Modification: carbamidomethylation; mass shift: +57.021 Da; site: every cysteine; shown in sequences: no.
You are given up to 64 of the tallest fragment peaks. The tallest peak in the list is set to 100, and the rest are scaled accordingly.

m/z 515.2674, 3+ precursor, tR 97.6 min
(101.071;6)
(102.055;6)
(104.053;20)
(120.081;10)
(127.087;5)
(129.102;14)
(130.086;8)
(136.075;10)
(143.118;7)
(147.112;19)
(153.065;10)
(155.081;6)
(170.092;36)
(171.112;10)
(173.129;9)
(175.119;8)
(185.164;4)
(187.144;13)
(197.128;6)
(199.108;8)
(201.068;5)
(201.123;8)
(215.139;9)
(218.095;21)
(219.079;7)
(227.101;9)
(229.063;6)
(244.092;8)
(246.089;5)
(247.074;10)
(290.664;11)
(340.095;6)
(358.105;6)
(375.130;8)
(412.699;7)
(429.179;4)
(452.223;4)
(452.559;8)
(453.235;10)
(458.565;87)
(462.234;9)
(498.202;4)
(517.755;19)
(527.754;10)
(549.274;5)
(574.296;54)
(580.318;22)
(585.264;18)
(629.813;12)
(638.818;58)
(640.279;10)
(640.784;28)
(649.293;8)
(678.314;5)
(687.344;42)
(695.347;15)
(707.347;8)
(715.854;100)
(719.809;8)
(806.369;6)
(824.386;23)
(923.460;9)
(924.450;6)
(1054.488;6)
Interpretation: LGPEIERAECTIR 99%
Modified residues: only the fixed ones
Molecular formula: C64H110N20O22S
Error: -1.3 ppm
Intensity explained: 45%
Bonds covered: 8 of 12
Protein match: Alpha-N-acetylgalactosaminide alpha-2,6-sialyltransferase 6 (ST6GALNAC6, Q969X2)
Protein's organism: Homo sapiens
Residues the ladder does not order: R7-E9, C10-I12
Annotation: 102.055 = E immonium, 143.118 = a2, 171.112 = b2, 175.119 = y1, 453.235 = y7²⁺, 458.565 = y11³⁺, 517.755 = y8²⁺, 549.274 = y4, 574.296 = y9²⁺, 629.813 = y10-H2O²⁺, 638.818 = y10²⁺, 687.344 = y11²⁺, 707.347 = y12-NH3²⁺, 715.854 = y12²⁺

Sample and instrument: Species sampled: Homo sapiens. The proteins were cleaved with trypsin. The data were collected using HCD fragmentation.